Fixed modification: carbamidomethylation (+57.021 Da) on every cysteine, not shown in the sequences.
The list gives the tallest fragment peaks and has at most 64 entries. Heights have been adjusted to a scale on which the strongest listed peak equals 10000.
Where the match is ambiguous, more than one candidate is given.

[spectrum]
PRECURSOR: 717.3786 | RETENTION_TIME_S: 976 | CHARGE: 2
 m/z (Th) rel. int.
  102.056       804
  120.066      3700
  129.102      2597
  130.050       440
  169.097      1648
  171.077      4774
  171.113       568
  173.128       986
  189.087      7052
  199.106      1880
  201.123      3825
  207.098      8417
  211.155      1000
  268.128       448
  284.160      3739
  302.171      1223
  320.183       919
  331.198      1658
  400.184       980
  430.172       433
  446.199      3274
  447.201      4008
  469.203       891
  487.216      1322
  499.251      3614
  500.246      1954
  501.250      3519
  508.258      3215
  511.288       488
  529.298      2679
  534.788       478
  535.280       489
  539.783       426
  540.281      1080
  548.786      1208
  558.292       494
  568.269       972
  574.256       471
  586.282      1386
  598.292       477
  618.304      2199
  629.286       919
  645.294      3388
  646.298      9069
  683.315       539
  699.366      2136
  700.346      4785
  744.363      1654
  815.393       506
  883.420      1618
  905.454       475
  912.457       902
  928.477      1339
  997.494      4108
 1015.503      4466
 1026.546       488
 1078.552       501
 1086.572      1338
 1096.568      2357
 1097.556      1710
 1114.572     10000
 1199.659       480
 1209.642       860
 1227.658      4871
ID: KTTPTPSTNSVLST, probability 0.99
Modified residues: none | Elemental formula: C60H104N16O24 | Error: +1.2 ppm | Share of listed intensity explained: 56% | Cleavages seen: 7 of 13 | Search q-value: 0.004 | Peptide ends: one end was not made by the enzyme
Ion assignments:
102.06	y1-H2O
120.07	y1
171.11	int. TP-CO
173.13	int. LS-CO
189.09	y2-H2O
199.11	int. TP
201.12	int. LS
207.10	y2
302.17	y3-H2O
320.18	y3
331.20	b3
400.18	int. PSTN
487.22	int. PSTNS
499.25	b10-H2O 2+
508.26	b10 2+
511.29	b5-H2O
529.30	b5
548.79	b11-H2O 2+
586.28	int. PSTNSV
905.45	y9
928.48	b9
997.49	b10-H2O
1015.50	b10
1086.57	a11
1096.57	b11-H2O
1097.56	b11-NH3
1114.57	b11
1199.66	a12
1209.64	b12-H2O
1227.66	b12

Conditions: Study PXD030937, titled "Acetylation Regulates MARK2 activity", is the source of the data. The origin of the sample is Homo sapiens. Recorded for this sample: strain: 293A; material: immunopurified MARK2 gel band from transfected cells; genotype: MARK2-K82R (kinase inactive) overexpression. The sample was digested using trypsin. These are HCD spectra acquired on Q Exactive HF.